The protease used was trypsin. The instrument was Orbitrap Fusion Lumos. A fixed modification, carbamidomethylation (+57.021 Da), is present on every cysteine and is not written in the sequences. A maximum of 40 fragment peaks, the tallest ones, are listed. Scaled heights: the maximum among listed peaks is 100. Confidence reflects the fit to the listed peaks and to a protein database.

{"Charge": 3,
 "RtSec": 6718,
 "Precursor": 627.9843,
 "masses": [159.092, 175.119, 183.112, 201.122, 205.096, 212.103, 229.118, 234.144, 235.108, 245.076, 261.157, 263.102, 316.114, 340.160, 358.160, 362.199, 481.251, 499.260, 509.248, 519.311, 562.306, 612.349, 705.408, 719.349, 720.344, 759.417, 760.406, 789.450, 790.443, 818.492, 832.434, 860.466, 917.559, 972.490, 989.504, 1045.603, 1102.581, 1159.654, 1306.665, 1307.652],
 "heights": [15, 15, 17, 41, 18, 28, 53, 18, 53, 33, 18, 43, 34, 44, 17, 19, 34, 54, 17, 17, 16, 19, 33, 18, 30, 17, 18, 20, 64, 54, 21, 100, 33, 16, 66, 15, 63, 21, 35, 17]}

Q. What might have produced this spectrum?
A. LDEAFGFLETFLHTNK - 0.99

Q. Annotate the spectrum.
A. 201.122 (a2), 205.096 (int. FG), 229.118 (b2), 245.076 (int. DE), 261.157 (y2), 316.114 (int. DEA), 358.160 (b3), 362.199 (y3), 481.251 (y4-18), 499.260 (y4), 612.349 (y5), 759.417 (y6), 860.466 (y7), 972.490 (y8-17), 989.504 (y8), 1102.581 (y9), 1306.665 (y11)

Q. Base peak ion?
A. m/z: 860.466 | Ion: y7 | Description: the last 7 residues (TFLHTNK), charge 1+